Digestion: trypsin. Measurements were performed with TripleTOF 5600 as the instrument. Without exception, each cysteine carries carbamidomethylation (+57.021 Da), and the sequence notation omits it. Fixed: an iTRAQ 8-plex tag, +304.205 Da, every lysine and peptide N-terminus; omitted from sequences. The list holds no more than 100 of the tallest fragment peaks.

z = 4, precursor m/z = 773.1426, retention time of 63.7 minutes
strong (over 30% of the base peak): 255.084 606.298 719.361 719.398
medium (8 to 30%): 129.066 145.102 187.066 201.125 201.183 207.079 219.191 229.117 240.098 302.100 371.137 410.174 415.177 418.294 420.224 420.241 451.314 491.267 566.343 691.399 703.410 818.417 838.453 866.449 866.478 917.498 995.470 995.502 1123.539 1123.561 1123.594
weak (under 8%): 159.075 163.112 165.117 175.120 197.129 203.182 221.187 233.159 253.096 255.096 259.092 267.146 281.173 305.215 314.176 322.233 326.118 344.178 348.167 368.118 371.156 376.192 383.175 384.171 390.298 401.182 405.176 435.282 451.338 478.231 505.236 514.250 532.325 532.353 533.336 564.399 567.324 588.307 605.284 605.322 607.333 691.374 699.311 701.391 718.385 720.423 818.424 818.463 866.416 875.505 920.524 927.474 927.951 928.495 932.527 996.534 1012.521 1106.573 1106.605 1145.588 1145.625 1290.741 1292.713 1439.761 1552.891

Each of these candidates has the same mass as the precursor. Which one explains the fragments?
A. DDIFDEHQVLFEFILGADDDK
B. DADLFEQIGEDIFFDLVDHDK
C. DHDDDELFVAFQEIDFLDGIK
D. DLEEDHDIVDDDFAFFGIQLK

Selected: B, DADLFEQIGEDIFFDLVDHDK. The b and y ion matches total 3 for A, 15 for B, 3 for C and 3 for D.

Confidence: 0.99
Peak labels:
302.100: internal GED
305.215: whole tag
368.118: internal DHD
405.176: internal FEQ
410.174: internal FFD
420.241: b1
451.314: y1
491.267: b2
566.343: y2
606.298: b3
691.399: a4
701.391: b4-H2O
703.410: y3
719.398: b4
818.424: y4
866.449: b5
917.498: y5
927.474: y13(2+)
995.502: b6
1123.561: b7
1145.625: y7
1439.761: y9